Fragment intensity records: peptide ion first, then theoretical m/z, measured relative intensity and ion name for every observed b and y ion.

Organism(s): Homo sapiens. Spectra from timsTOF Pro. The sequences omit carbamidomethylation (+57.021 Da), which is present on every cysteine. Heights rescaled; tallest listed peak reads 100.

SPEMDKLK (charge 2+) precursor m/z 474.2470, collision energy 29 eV
260.197 = 33 y2; 388.292 = 51 y3; 503.319 = 94 y4; 560.202 = 68 b5; 634.359 = 34 y5; 763.402 = 100 y6; 860.455 = 39 y7

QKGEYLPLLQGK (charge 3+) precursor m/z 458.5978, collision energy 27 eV
328.211 = 100 y6++; 332.193 = 80 y3; 443.225 = 82 b4; 445.277 = 57 y4; 558.361 = 51 y5; 606.288 = 57 b5; 655.414 = 93 y6; 719.372 = 82 b6; 768.498 = 27 y7

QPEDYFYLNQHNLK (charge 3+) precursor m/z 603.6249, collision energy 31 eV
377.204 = 85 y6++; 511.299 = 47 y4; 588.812 = 73 y9++; 639.357 = 69 y5; 670.343 = 87 y10++; 753.400 = 100 y6; 775.339 = 92 b12++; 866.484 = 45 y7; 1029.548 = 37 y8

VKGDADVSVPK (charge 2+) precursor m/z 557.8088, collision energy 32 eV
244.166 = 33 y2; 285.192 = 50 b3; 400.219 = 64 b4; 430.266 = 57 y4; 529.334 = 29 y5; 586.283 = 96 b6; 715.398 = 51 y7; 772.384 = 60 b8; 871.452 = 15 b9; 887.447 = 100 y9